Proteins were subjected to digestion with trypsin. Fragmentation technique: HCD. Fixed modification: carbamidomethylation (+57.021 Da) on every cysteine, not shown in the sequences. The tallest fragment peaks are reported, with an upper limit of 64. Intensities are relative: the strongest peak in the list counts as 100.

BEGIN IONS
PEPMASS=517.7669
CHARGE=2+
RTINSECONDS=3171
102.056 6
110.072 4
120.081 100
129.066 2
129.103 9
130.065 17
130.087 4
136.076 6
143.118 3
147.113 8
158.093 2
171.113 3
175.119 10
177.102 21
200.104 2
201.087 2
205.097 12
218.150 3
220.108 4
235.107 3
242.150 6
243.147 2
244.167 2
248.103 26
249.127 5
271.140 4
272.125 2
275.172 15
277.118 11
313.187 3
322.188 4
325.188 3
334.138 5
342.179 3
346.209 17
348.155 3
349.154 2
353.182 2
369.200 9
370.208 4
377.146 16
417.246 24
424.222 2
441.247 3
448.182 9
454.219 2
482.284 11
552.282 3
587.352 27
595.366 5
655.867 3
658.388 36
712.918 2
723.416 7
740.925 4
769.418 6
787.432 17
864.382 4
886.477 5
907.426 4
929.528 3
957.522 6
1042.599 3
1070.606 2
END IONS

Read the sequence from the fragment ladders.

Precursor m/z 517.7669, charge 2+, neutral mass 1033.519 Da.

y ions in order from the C-terminus, measured from water plus a proton (19.018):
y1 147.113: +128.095 = K
y2 218.150: +71.037 = A
y3 275.172: +57.022 = G
y4 346.209: +71.037 = A
y5 417.246: +71.037 = A
y7 587.352: +170.106 = a gap that may be A + V, or G + L/I (this step gives no order)
y8 658.388: +71.036 = A
y9 787.432: +129.044 = E
The last y ion falls 247.09 short of MH+, which corresponds to an unassigned stretch

b series | from N-terminus | start H+ (1.007):
b 248.103: +247.096 = an unassigned stretch
b 377.146: +129.043 = E
b 448.182: +71.036 = A

What the steps support is <gap 247.096>EA<gap 170.106>AAGAK; they leave the rest open.

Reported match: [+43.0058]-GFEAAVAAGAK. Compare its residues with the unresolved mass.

247.096 Da is [+43.0058]-GF, whose residues add up to 247.096.
170.106 Da is AV, whose residues add up to 170.106.
Total: 1033.519 Da calculated, 1033.519 Da from the precursor.

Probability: 0.99
What each peak is:
mz,ion
120.081,F immonium
658.388,y8
587.352,y7
248.103,b2
417.246,y5
787.432,y9
346.209,y4
377.146,b3
275.172,y3
277.118,int. FE
448.182,b4
129.103,y1-H2O
147.113,y1
102.056,E immonium
769.418,y9-H2O
242.150,int. AAV
220.108,a2
130.087,y1-NH3
271.140,int. AAGA
218.150,y2
171.113,int. AV
348.155,int. FEA
313.187,int. AAVA
143.118,int. AV-CO
349.154,a3
201.087,int. EA
129.066,int. AG
200.104,int. AAG
272.125,int. EAA